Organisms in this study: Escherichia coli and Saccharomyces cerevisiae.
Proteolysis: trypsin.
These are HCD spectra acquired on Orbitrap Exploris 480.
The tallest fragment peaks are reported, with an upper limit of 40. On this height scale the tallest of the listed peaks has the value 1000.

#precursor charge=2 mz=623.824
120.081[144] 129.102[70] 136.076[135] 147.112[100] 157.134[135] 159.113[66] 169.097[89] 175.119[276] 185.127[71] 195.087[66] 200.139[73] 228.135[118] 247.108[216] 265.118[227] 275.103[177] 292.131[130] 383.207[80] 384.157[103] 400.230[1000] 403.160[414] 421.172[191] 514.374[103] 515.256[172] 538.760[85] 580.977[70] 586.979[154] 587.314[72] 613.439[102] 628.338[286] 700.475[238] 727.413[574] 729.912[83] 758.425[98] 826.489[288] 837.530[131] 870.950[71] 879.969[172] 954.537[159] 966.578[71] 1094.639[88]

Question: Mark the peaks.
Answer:
m/z 136.076: immonium Y
m/z 175.119: y1
m/z 200.139: internal QV-CO
m/z 228.135: internal QV
m/z 265.118: a2
m/z 275.103: b2-H2O
m/z 292.131: internal YQ
m/z 383.207: y3-NH3
m/z 400.230: y3
m/z 403.160: b3-H2O
m/z 421.172: b3
m/z 515.256: y4
m/z 628.338: y5
m/z 727.413: y6
m/z 954.537: y8

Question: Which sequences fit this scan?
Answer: EYQVVIDPQR (99%)